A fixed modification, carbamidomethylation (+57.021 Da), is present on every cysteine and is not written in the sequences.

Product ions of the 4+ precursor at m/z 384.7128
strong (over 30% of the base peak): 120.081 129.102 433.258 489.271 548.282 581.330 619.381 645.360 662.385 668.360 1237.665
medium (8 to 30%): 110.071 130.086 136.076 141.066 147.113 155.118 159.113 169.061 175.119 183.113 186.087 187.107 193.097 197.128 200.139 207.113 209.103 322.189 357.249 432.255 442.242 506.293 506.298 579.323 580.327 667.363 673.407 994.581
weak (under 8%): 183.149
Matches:
1. ANIGDAHALGMKPLK (prob. 0.90)
Molecular formula: C67H114N20O19S; Precursor mass error: -4.5 ppm; Matched intensity: 26%; Bonds covered: 6 of 14; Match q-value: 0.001
Fragment ions: 147.113 y1, 357.249 y3, 673.407 y6, 994.581 y9, 1237.665 y12, 186.087 b2, 129.102 y1-H2O, 130.086 y1-NH3, 667.363 y13-NH3²⁺, 169.061 b2-NH3, 110.071 immonium H

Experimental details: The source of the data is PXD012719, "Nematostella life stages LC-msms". The sample material stems from Nematostella vectensis. Proteins were proteolysed with trypsin. Instrument = Q Exactive. The peak lists were processed by MaxQuant, which moves fragments of known charge to their 1+ m/z.